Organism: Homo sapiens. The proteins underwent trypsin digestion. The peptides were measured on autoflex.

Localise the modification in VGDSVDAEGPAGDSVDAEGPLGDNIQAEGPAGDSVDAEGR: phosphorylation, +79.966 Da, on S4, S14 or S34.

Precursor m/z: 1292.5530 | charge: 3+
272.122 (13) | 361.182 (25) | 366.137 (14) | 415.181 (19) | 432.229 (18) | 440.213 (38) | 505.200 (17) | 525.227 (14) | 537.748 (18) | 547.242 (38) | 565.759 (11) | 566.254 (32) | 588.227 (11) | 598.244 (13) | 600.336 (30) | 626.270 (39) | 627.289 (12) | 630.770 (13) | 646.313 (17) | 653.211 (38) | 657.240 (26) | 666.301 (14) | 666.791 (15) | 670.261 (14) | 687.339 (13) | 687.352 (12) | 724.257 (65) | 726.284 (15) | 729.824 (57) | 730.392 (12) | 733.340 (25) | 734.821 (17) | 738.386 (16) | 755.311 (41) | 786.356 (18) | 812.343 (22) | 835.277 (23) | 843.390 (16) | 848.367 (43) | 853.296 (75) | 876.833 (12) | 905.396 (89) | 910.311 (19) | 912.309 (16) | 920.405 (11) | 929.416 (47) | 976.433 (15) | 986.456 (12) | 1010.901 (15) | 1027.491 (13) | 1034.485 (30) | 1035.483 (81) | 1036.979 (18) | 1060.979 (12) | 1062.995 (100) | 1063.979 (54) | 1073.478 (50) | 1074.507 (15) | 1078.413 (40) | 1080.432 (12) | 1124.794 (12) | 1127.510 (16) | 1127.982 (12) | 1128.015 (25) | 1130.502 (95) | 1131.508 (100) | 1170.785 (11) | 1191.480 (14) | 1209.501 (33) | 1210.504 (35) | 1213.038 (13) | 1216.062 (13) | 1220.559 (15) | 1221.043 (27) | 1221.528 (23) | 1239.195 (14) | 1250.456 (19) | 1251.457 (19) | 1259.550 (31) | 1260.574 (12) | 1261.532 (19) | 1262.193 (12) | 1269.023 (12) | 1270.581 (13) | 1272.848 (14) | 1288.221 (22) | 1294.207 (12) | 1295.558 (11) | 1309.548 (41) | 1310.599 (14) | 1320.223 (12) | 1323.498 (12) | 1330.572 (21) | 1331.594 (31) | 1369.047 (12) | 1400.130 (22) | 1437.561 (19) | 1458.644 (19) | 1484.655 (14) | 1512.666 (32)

Fits S4, not S14: b7 at 724.257, b8 at 853.296 and b11 at 1078.413. Agreement with y9 at 905.396, y22^2 at 1062.995 and y12 at 1130.502 is found for S4 but not for S34. The residue carrying it is S4: VGDS[Phospho]VDAEGPAGDSVDAEGPLGDNIQAEGPAGDSVDAEGR.

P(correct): 99%
Assignments:
361.182 → y3
432.229 → y4
547.242 → y5
646.313 → y6
733.340 → y7
848.367 → y8
905.396 → y9
976.433 → y10
1073.478 → y11
1130.502 → y12
565.759 → y12^2
1259.550 → y13
1330.572 → y14
1458.644 → y15
729.824 → y15^2
786.356 → y16^2
843.390 → y17^2
929.416 → y19^2
1034.485 → y21^2
1062.995 → y22^2
1127.510 → y23^2
1220.559 → y25^2
272.122 → b3
653.211 → b6
724.257 → b7
853.296 → b8
910.311 → b9
1078.413 → b11
1250.456 → b13
920.405 → y19-H2O^2
440.213 → b5-H3PO4
626.270 → b7-H3PO4
755.311 → b8-H3PO4
835.277 → b8-H2O
812.343 → b9-H3PO4
415.181 → internal VDAE
1128.015 → y23^2 M+1
1131.508 → y12 M+1
1251.457 → b13 M+1